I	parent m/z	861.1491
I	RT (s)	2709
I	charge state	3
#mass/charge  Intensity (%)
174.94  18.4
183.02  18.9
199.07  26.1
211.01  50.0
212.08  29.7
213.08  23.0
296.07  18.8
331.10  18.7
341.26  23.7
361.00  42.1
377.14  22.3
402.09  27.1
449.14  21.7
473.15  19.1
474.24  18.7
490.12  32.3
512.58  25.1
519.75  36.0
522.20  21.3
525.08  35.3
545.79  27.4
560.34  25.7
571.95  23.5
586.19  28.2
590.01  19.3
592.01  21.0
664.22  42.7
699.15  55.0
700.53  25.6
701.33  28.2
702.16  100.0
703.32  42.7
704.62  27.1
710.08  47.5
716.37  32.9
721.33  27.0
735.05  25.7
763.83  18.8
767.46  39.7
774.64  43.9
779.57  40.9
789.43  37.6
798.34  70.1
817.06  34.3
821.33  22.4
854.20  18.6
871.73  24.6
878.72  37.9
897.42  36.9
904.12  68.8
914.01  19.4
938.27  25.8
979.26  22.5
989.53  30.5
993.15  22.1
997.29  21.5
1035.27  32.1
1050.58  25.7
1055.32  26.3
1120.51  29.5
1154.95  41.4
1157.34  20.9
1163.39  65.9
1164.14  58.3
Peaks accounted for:
174.94	y1
199.07	b2
296.07	b3
361.00	y3
490.12	y4
702.16	y6
703.32	y6 13C
710.08	b13++
817.06	y7
897.42	b8
904.12	y8
989.53	b19++
1035.27	y9
1154.95	b22++
1163.39	y11
Leading candidate: VVPYIVLLVVPLLGAMSDPDESVR
Estimated probability: 99%
PTMs: none
Elemental formula: C119H197N27O34S
Theoretical neutral mass: 2580.4237 Da
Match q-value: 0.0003
Residues whose order the peaks leave open: Y4-L8, V9-L13, G14-A15

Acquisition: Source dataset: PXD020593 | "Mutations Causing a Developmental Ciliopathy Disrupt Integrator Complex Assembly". The study covers Drosophila melanogaster and Homo sapiens. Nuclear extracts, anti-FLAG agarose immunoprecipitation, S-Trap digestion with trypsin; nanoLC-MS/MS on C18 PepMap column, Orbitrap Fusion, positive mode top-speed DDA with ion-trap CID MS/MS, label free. Sample details: strain: S2. Proteins were proteolysed with trypsin. Acquisition instrument: Orbitrap Fusion. Fragment m/z values are accurate only to about 0.5.